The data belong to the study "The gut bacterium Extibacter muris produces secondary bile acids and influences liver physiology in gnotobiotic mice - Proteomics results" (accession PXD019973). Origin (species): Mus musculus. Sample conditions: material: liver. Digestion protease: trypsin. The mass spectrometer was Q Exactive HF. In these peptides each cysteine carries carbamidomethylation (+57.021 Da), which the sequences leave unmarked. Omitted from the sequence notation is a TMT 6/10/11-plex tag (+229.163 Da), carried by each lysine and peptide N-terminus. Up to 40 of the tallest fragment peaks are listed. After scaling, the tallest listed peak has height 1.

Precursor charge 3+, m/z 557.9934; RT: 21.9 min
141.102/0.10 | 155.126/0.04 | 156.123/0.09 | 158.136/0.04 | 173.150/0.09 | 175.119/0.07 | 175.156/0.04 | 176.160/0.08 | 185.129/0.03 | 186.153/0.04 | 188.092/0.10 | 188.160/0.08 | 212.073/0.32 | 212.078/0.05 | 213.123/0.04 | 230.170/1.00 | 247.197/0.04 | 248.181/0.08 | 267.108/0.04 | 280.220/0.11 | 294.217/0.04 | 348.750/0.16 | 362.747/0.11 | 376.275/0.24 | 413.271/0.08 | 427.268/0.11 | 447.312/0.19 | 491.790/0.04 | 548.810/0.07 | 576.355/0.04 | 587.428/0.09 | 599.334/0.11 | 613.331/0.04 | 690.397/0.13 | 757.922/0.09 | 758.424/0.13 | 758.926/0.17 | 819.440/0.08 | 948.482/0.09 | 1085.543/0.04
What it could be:
1. KHEENEAK (very strong)
Precursor mass error: +1.4 ppm
Matched intensity: 51%
Bonds covered: 7 of 7
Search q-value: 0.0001
From protein: Early endosome antigen 1 (Eea1, Q8BL66)
Position in protein: 1231-1238
Organism: Mus musculus
Identified fragments: 230.170 = whole tag, 294.217 = b1++, 362.747 = b2++, 376.275 = y1+, 427.268 = b3++, 447.312 = y2+, 491.790 = b4++, 548.810 = b5++, 576.355 = y3+, 587.428 = b1+, 613.331 = b6++, 690.397 = y4+, 819.440 = y5+, 948.482 = y6+, 1085.543 = y7+